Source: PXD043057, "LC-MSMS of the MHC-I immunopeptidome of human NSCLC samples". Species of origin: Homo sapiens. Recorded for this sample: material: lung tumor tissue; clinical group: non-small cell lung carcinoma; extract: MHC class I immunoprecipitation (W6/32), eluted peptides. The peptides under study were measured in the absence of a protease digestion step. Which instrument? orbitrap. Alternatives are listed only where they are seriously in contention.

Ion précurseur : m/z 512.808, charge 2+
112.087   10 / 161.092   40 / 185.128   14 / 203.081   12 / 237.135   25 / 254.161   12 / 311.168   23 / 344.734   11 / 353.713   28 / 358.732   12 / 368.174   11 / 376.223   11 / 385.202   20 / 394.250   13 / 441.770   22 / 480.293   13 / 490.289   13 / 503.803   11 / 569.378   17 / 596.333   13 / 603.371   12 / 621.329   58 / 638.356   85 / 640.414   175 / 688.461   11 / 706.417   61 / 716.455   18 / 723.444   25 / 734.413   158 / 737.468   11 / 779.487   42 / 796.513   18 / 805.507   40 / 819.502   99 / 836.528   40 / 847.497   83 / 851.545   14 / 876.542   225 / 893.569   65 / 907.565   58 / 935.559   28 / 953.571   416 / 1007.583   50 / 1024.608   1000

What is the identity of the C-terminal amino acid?
A, alanine.

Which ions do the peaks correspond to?
- y(2) +AA, 161.092
- y(6), 640.414
- y(7) +R, 796.513
- y(8) +P, 893.569
- b(3) +MPR, 385.202
- b(5) +PR, 638.356
- b(6)++ +L, 376.223
- b(8) +LA, 935.559
- y(7)-NH3, 779.487
- y(8)-NH3, 876.542
- b(3)-NH3, 368.174
- b(5)-NH3, 621.329
- b(5)-NH3++, 311.168
- b(6)-NH3, 734.413
- b(7)-NH3, 847.497
- a(8), 907.565
- precursor-H2O++, 503.803
- precursor, 1024.608
- R-NH3 immonium, 112.087

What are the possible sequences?
MPRPRLLAA
How sure: very strong, 99%
Other contenders: none close

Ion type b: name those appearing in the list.
b3, b5, b6 and b8.

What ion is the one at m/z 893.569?
You are looking at y(8) at m/z 893.569, which corresponds to the last 8 residues (PRPRLLAA), charge 1+.